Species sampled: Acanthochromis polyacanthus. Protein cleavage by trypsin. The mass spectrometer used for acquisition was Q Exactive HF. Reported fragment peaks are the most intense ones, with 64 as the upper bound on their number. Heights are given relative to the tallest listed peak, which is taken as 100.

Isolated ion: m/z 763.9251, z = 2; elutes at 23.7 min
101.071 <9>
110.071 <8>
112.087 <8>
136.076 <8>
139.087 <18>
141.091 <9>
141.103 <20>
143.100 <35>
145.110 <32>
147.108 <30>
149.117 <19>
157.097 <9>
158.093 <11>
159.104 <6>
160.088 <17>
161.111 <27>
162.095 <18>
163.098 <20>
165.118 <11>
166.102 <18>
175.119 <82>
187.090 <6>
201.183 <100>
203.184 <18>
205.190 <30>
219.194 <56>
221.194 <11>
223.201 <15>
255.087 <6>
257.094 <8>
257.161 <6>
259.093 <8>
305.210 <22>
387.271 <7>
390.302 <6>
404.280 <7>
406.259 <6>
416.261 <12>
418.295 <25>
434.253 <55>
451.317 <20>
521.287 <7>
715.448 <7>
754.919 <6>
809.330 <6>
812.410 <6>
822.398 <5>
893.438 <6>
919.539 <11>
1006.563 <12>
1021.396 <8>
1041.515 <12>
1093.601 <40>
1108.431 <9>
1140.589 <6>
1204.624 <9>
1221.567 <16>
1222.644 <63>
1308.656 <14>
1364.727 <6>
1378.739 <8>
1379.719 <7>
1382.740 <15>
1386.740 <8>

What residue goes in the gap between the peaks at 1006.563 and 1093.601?
The spacing of 87.038 matches serine (S), whose residue mass is 87.032.

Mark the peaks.
101.071 → imm(Q)
112.087 → imm(R-NH3)
158.093 → y1-NH3
175.119 → y1
257.161 → y2-NH3
305.210 → intact tag
387.271 → y3
406.259 → a1
434.253 → b1
521.287 → b2
715.448 → y6
754.919 → parent-H2O++
812.410 → b5
919.539 → y8
1006.563 → y9
1041.515 → b7
1093.601 → y10
1140.589 → b8

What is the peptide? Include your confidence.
{"[iTRAQ8plex]-ESSGFTQVLVR": 0.99}